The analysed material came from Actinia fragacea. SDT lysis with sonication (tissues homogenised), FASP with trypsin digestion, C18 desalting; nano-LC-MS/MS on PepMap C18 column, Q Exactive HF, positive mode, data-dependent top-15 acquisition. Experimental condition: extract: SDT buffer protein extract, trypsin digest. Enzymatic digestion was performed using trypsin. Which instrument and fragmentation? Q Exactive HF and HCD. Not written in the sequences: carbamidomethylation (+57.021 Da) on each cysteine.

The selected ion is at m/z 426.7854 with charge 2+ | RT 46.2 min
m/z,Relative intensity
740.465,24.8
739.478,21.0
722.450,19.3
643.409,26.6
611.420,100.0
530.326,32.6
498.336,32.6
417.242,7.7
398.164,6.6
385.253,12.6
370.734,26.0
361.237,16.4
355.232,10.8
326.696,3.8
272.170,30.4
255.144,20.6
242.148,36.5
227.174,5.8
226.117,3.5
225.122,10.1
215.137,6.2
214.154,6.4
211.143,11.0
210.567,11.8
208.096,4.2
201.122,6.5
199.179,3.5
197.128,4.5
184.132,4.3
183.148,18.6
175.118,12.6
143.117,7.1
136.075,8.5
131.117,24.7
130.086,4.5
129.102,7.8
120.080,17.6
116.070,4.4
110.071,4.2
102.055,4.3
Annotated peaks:
175.118: y1
183.148: internal IP-CO
199.179: internal LL-CO
211.143: internal IP
214.154: a2
225.122: b2-NH3
227.174: internal LL
242.148: b2
255.144: y2-NH3
272.170: y2
355.232: b3
385.253: y3
498.336: y4
611.420: y5
722.450: y6-NH3
739.478: y6
Top candidate: IQLLIPR
Certainty: 99%
Also possible: none close
Modified residues: none
Theoretical neutral mass: 851.5593 Da
Intensity explained: 57%
Backbone bonds with an ion: 6 of 6
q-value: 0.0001
Source protein: Proteasome activator complex subunit 3-like (LOC116301822, A0A6P8IJ42)
Protein positions: 127-133
Precursor neutral mass: 851.556 Da
Specificity: one end was not made by the enzyme
Residues the ladder does not order: none